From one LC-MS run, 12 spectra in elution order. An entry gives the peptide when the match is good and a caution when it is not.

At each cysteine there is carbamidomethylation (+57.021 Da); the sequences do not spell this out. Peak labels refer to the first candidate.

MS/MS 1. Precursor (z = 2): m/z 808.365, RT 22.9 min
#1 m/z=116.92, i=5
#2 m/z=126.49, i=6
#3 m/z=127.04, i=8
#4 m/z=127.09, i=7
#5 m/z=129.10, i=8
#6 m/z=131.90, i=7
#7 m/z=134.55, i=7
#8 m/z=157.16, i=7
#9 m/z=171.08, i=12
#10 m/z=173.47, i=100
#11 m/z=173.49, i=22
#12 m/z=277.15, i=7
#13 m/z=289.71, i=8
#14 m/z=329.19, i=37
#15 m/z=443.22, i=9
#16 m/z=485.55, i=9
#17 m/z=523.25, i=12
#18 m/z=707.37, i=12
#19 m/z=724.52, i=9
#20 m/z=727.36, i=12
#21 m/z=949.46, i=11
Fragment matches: -
Best match: unassigned

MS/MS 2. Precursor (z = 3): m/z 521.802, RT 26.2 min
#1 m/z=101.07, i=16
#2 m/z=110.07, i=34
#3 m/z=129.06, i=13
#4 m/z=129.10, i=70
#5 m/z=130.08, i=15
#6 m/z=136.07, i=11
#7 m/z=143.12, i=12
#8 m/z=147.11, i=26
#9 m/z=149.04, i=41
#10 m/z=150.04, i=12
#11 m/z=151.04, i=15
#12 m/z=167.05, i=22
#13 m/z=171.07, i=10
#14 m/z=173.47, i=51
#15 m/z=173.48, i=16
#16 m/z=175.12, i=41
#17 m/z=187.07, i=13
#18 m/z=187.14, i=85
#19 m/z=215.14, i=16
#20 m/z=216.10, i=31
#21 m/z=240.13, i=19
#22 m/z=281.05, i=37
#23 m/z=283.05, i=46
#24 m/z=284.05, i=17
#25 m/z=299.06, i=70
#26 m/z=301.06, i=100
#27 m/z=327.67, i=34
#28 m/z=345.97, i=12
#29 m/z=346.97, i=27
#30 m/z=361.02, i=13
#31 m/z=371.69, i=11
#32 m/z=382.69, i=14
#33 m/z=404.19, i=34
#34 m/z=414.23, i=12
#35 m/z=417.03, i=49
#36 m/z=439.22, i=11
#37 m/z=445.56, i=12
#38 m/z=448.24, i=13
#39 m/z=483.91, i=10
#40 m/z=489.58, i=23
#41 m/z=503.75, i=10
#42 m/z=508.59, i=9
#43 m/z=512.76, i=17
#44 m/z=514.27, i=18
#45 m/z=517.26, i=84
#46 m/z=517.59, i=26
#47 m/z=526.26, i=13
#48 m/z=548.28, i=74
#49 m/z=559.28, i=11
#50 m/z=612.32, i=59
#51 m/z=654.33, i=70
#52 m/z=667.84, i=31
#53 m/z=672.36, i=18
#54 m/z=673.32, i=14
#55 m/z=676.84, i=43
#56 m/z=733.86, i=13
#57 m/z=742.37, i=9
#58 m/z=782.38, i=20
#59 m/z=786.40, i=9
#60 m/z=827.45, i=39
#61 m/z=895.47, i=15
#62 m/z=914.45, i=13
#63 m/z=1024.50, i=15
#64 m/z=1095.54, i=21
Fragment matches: -
Best match: none found

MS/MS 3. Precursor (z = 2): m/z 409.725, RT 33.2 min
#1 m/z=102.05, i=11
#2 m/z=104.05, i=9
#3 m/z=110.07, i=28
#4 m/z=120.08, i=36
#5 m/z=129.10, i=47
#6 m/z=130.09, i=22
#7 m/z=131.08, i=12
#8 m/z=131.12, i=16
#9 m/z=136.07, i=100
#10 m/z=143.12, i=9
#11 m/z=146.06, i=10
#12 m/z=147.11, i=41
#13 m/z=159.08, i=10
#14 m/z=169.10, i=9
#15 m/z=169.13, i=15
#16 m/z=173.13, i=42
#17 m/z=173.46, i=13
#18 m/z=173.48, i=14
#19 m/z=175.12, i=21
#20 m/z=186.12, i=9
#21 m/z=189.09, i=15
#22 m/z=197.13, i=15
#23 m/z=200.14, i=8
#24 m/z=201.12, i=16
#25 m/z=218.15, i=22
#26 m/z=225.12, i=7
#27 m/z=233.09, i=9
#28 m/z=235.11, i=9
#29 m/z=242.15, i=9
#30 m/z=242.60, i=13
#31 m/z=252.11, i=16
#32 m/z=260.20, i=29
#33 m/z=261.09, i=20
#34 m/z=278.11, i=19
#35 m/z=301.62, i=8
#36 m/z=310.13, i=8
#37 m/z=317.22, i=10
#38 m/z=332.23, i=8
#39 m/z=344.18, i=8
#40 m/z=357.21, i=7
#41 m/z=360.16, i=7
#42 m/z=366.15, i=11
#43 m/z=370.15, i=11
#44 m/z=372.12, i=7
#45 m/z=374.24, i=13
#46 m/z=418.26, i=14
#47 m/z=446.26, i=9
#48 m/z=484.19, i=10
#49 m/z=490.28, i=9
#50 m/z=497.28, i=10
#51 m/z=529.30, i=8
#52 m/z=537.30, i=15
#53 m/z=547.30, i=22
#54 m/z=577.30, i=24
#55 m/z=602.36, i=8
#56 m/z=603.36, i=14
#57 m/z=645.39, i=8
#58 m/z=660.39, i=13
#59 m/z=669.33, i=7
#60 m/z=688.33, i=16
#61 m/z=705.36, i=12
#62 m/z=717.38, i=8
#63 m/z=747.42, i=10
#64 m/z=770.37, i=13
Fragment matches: E immonium (102.05) | M immonium (104.05) | y1-H2O (129.10) | y1-NH3 (130.09) | y1 (147.11) | y2-H2O (200.14) | y2-NH3 (201.12) | y2 (218.15) | b2-NH3 (225.12) | b2 (242.15) | y3 (317.22) | y6-H2O++ (344.18) | internal MEV (360.16) | y4 (446.26) | y5 (577.30) | y6-NH3 (688.33) | y6 (705.36)
Best match: LQMEVAK
Certainty: very high, 98%
Next best: none found
Probable co-eluting peptide: ASLEGTLK, 2+, precursor 409.73. Ions: b2 (159.08) | y2 (260.20) | y4 (418.26) | y5 (547.30) | y6 (660.39) | y7 (747.42)

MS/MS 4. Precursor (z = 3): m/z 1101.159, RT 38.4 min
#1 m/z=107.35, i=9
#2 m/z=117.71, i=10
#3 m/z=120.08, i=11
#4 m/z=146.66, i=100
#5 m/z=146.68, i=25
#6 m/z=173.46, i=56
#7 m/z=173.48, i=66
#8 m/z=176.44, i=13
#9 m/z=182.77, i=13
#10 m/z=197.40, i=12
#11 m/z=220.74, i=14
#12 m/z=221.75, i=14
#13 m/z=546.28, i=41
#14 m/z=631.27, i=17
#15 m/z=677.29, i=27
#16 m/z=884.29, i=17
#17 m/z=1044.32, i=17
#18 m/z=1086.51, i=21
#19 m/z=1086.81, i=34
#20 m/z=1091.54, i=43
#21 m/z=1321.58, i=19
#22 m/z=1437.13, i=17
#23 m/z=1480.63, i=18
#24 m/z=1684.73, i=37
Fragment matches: -
Best match: no peptide assigned

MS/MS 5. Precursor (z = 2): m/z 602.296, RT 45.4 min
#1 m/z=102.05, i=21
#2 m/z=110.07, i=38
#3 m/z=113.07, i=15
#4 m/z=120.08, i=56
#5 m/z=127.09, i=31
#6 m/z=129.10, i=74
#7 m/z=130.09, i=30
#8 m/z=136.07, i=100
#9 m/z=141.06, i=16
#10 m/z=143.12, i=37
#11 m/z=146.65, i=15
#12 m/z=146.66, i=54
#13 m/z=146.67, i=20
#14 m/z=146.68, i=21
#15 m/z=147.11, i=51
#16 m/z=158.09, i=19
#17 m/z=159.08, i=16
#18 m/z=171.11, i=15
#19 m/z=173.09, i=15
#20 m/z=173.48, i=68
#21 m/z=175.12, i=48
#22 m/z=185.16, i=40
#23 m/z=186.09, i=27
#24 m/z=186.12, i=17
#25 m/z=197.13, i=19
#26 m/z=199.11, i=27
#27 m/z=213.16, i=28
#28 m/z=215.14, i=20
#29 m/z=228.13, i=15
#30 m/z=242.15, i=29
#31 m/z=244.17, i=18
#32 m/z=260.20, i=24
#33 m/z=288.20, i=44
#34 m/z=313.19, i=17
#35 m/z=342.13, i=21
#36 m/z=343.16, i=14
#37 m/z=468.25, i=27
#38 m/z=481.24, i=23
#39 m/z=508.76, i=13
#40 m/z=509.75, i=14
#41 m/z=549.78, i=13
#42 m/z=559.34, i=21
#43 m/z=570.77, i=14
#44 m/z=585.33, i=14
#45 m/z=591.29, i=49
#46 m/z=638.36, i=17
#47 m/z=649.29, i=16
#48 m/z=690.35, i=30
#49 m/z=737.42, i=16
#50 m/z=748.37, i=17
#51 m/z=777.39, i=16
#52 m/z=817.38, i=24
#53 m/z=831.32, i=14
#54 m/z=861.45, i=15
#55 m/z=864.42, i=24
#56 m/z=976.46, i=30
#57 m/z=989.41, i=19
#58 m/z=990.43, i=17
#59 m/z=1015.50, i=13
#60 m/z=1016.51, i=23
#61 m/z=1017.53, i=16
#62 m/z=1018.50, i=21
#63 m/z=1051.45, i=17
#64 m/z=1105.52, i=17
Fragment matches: a2 (158.09) | y1 (175.12) | b2 (186.09) | y2 (288.20) | y9++ (481.24) | y10++ (509.75) | y5 (591.29) | y6 (690.35) | y7 (777.39) | y8 (864.42) | y10 (1018.50)
Best match: ANGPSSVGMDLR
Certainty: high, 95%
Next best: none found

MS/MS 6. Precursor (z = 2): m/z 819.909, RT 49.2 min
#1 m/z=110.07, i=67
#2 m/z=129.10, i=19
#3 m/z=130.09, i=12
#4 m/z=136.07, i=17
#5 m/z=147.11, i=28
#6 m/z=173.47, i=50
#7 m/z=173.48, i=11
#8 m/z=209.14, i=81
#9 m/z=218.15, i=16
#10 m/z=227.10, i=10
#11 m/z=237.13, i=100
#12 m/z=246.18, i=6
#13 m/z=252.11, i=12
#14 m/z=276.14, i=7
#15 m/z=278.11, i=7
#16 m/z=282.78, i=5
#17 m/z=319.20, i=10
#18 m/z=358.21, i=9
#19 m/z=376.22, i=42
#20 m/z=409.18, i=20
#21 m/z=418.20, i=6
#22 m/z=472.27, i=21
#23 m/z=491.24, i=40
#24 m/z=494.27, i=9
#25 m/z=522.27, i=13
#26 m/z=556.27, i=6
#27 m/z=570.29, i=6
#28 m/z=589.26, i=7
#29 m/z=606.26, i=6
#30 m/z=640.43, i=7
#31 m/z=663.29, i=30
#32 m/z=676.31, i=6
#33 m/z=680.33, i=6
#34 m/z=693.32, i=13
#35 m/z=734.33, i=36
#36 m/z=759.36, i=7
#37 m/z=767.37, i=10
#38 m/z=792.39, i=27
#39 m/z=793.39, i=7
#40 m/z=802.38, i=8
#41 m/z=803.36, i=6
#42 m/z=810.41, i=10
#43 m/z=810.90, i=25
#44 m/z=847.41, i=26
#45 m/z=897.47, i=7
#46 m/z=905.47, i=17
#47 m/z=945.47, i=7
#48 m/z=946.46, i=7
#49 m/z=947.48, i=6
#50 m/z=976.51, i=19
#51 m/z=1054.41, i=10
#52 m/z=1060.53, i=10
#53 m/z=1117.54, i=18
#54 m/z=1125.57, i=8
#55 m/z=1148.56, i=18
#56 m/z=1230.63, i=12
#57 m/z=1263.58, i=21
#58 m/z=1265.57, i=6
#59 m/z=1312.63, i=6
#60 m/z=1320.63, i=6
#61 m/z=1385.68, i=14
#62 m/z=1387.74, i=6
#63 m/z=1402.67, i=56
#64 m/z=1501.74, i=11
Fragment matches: -
Best match: no peptide assigned

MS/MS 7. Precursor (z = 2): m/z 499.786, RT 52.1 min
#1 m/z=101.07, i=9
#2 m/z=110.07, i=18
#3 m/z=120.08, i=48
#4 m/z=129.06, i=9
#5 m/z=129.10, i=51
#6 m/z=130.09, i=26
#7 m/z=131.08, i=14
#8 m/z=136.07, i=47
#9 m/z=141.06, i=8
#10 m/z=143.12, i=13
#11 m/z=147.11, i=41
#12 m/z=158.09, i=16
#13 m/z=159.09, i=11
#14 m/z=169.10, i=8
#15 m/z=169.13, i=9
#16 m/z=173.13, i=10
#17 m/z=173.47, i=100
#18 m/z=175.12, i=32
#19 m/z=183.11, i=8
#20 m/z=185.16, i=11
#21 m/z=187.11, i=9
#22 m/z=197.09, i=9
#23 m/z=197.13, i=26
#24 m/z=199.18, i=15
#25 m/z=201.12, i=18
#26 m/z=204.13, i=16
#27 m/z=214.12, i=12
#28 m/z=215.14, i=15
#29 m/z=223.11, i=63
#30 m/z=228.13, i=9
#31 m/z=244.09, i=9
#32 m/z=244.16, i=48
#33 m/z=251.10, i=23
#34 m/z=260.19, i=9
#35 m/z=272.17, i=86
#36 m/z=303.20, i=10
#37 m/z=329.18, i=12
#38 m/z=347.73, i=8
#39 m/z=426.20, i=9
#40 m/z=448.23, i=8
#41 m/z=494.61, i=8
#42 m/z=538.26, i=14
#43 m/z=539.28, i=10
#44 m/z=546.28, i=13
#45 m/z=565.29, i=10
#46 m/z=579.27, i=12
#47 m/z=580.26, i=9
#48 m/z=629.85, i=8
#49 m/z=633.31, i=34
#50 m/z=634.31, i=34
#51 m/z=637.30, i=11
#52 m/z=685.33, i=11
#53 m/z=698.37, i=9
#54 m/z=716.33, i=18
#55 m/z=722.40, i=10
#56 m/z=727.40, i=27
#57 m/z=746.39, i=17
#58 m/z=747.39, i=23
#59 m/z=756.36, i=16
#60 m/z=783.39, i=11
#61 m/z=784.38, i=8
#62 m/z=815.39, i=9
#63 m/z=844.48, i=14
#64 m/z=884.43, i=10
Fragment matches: -
Best match: not identified

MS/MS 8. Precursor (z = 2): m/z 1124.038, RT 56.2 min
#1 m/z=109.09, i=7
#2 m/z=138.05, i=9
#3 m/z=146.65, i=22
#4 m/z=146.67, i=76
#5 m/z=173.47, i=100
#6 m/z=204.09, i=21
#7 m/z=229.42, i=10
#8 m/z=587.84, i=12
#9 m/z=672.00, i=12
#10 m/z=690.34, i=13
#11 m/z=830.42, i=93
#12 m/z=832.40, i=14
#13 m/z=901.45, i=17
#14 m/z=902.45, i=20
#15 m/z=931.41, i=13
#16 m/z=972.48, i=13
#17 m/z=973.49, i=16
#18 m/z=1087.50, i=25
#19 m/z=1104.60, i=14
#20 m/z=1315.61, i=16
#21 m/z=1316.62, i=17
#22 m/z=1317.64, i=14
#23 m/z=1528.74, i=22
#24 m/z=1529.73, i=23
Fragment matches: -
Best match: unassigned

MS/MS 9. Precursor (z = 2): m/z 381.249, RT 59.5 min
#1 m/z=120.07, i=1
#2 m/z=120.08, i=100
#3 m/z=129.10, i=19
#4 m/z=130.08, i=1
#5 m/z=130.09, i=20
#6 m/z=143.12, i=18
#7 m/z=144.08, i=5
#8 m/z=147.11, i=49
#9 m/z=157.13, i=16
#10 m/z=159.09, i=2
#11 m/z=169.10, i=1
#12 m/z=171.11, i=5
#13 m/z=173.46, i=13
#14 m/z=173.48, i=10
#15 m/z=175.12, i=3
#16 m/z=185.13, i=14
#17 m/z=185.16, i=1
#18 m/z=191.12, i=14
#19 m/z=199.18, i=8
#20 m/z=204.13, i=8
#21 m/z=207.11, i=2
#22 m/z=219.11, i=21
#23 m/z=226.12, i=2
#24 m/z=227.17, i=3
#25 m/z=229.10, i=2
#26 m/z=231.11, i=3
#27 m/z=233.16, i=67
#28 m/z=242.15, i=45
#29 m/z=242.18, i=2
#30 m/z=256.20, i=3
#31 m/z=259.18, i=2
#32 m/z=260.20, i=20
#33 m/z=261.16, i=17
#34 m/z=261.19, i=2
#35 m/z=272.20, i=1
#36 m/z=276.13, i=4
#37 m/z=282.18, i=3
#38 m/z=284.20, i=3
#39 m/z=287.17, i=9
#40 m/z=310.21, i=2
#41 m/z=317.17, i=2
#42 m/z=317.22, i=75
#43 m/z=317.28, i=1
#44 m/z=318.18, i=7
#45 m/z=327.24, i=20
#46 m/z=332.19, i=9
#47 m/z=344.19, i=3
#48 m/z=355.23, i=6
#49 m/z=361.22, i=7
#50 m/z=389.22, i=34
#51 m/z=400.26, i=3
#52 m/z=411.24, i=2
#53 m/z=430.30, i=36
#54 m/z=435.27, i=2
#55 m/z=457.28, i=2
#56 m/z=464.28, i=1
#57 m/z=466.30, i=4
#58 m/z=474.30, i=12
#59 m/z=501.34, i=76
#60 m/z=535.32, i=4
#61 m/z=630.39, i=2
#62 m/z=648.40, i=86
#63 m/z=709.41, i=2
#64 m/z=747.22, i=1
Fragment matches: F immonium (120.08) | y1-H2O (129.10) | y1-NH3 (130.09) | internal IG-CO (143.12) | y1 (147.11) | internal AI-CO (157.13) | internal IG (171.11) | internal AI (185.13) | internal FA-CO (191.12) | internal FA (219.11) | a2 (233.16) | internal AIG (242.15) | y2 (260.20) | b2 (261.16) | internal IGI (284.20) | y3 (317.22) | b3 (332.19) | internal AIGI (355.23) | internal FAIG (389.22) | y4 (430.30) | y5 (501.34) | y6 (648.40)
Best match: IFAIGIK
Certainty: low, 50%
Next best: LFAIGIK - low, 50%
The sequence fits with Ile and with Leu.

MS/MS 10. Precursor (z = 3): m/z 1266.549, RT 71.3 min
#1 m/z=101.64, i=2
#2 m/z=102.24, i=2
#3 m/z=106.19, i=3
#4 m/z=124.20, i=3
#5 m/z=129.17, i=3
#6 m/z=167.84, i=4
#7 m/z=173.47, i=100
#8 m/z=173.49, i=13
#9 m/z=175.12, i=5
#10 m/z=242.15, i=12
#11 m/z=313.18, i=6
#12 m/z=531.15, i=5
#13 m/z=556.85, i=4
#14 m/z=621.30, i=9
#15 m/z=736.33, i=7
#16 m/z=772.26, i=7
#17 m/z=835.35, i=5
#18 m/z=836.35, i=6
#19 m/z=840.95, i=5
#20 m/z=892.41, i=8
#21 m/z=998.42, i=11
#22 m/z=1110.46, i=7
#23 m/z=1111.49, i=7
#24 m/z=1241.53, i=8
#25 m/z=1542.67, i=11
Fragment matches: -
Best match: not identified

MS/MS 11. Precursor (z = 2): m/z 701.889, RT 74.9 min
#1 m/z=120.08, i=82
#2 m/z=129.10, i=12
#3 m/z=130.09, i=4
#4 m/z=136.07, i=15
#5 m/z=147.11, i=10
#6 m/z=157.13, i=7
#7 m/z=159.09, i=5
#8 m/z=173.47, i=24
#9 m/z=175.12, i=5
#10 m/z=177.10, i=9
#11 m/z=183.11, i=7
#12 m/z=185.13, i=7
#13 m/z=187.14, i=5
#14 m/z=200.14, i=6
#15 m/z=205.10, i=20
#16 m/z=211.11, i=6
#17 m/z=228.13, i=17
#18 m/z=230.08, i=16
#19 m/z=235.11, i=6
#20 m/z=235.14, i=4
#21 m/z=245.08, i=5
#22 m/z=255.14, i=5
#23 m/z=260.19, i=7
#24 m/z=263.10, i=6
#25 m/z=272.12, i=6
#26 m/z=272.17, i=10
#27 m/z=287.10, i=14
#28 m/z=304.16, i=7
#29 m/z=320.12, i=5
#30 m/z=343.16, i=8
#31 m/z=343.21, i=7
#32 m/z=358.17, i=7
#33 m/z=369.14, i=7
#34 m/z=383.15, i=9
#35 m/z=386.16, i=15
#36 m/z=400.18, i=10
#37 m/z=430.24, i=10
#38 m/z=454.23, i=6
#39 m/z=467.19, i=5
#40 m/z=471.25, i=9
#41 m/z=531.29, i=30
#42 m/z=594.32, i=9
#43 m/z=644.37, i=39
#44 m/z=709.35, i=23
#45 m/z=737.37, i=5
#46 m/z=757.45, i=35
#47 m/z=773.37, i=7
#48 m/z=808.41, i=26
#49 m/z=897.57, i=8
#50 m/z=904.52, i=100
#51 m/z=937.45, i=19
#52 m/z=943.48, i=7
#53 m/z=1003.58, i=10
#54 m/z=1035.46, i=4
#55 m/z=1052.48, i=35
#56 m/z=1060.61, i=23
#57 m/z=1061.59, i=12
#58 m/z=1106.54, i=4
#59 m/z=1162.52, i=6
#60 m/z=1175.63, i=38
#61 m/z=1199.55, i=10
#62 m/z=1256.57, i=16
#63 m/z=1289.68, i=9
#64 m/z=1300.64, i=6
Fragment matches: F immonium (120.08) | y1 (175.12) | a2 (200.14) | b2-NH3 (211.11) | b2 (228.13) | internal ND (230.08) | y2-NH3 (255.14) | internal DGV (272.12) | y2 (272.17) | internal NDG (287.10) | b3 (343.16) | y3 (343.21) | b4-NH3 (383.15) | internal NDGV (386.16) | b4 (400.18) | y4 (430.24) | y5 (531.29) | y6 (644.37) | y7 (757.45) | y8 (904.52) | y9 (1003.58) | y10 (1060.61) | y11 (1175.63) | y12 (1289.68)
Best match: INDGVFLLTSAPR
Certainty: high, 90%
Next best: none found
Probable co-eluting peptide: FGFDEVDNGYLK, 2+, precursor 702.33. Ions: y1 (147.11) | b2 (205.10) | y2 (260.19) | b4 (467.19) | y5 (594.32) | y6 (709.35) | y7 (808.41) | y8 (937.45) | y9 (1052.48) | y10 (1199.55) | y11 (1256.57)

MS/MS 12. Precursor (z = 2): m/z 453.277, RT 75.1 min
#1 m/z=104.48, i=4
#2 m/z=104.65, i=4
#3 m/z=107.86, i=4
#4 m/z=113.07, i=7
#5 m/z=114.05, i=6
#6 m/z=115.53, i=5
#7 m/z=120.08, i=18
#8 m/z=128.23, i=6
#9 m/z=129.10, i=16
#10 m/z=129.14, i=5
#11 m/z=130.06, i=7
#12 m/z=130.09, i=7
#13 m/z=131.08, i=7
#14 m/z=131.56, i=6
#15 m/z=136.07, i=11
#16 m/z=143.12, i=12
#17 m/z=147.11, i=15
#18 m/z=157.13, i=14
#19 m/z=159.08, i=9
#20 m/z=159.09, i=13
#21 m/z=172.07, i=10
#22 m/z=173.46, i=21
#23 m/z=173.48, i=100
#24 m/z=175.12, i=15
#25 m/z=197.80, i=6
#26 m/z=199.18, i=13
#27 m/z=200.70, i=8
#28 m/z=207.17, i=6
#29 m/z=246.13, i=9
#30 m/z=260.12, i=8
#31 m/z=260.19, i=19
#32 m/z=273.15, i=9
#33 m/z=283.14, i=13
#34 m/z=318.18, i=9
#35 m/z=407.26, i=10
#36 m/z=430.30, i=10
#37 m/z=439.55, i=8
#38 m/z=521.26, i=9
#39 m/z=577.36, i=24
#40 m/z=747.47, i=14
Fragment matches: F immonium (120.08) | y1-H2O (129.10) | y1-NH3 (130.09) | a2 (131.08) | y1 (147.11) | b2 (159.08) | y2 (260.19) | y4 (430.30) | y5 (577.36) | y7 (747.47)
Best match: ASGIFGLLK
Certainty: high, 90%
Next best: none found

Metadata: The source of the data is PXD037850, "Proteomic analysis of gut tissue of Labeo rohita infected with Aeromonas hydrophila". The sample material stems from Labeo rohita. Experimental condition: material: intestine tissue; treatment: vehicle (PBS injection); time: 48 hours post infection. Proteolysis: trypsin. Fragmentation was carried out by HCD, with Orbitrap Fusion as the instrument.